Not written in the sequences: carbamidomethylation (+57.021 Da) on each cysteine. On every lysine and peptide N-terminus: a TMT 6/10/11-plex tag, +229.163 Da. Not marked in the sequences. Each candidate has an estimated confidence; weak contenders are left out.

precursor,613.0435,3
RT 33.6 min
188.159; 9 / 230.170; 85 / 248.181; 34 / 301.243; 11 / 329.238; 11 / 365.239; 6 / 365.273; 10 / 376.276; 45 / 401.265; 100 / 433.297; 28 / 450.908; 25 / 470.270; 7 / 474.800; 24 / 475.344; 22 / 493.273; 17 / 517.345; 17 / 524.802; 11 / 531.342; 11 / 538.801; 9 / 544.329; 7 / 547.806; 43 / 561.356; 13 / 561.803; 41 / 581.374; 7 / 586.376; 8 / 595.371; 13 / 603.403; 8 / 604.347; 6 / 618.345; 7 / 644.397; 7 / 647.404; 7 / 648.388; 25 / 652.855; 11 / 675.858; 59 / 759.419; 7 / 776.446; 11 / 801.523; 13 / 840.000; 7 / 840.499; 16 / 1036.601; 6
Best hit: VKDFLQSQGK - almost certain, 99%
Formula: C75[13C]12H144N17[15N]3O22
Bonds covered: 8 of 9
Species: Rattus norvegicus
Precursor neutral mass: 1836.109 Da
Assignments:
230.170	cleaved tag
301.243	a1
329.238	b1
376.276	y1
401.265	b3++
433.297	y2
474.800	b4++
531.342	b5++
544.329	y3-NH3
561.356	y3
595.371	b6++
648.388	y4
759.419	y5-NH3
776.446	y5
801.523	b3
1036.601	y7

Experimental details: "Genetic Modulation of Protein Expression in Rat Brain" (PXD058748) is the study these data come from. Taxonomy: Rattus norvegicus. The sample: material: whole brain. Cleaved with trypsin. How were the spectra acquired? On Orbitrap Fusion, using HCD.